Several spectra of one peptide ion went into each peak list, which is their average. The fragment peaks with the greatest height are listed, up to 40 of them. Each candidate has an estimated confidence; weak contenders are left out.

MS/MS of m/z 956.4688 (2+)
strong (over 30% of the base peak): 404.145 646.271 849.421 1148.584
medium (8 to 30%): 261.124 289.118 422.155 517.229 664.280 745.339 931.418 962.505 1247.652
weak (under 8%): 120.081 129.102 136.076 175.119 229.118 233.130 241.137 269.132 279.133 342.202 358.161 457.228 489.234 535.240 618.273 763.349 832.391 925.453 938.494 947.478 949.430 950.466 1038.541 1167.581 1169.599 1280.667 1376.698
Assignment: M(+15.99)LNQELELSLNM(+15.99)AFAR (90%)
Calculated mass: 1910.9230 Da
Share of listed intensity explained: 9%
Bonds covered: 6 of 15
Protein match: ATP-dependent Clp protease ATP-binding subunit ClpA (clpA, P0ABH9)
Protein positions: 1-16
Order not shown by the fragments: M1-L2, N3-E5, S9-A15
Peak identities: 261.124 b2; 175.119 y1; 925.453 y8; 120.081 F immonium; 233.130 a2; 1169.599 b10-H2O; 1167.581 y10; 1280.667 y11; 1038.541 y9

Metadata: The sample was taken from Escherichia coli. Dissociation method: HCD.